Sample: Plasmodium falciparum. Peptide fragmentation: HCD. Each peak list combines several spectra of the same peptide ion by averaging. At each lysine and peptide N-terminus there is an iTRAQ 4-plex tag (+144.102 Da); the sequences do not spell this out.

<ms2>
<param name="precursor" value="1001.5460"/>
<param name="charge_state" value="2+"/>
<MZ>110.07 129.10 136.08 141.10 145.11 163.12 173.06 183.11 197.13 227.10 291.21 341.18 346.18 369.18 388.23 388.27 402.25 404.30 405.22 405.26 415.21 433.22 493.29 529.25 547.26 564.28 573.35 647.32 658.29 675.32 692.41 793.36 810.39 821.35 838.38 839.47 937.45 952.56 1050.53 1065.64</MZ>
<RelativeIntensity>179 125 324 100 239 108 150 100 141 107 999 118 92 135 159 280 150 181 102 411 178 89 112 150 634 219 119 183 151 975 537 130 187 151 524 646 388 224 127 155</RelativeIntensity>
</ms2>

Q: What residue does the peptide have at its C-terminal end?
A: Lysine, i.e. K.

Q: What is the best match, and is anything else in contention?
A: SNSNQYVLIFSLSNK
How sure: 0.99
Could also be: none in contention

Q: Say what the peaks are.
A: 291.21 y1, 675.32 b5, 839.47 y6, 547.26 b4, 692.41 y5, 838.38 b6, 405.26 y2, 937.45 b7, 136.08 immonium Y, 145.11 intact tag, 952.56 y7, 810.39 a6, 647.32 a5, 415.21 b3-H2O, 388.23 y2-NH3, 1065.64 y8, 658.29 b5-NH3, 821.35 b6-NH3, 529.25 b4-H2O, 1050.53 b8, 405.22 a3, 346.18 b2, 433.22 b3

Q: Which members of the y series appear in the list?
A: y1, y2, y5, y6, y7 and y8.

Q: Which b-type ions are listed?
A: b2, b3, b4, b5, b6, b7 and b8.

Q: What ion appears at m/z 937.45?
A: You are looking at b7 at m/z 937.45, which corresponds to the first 7 residues (SNSNQYV), charge 1+.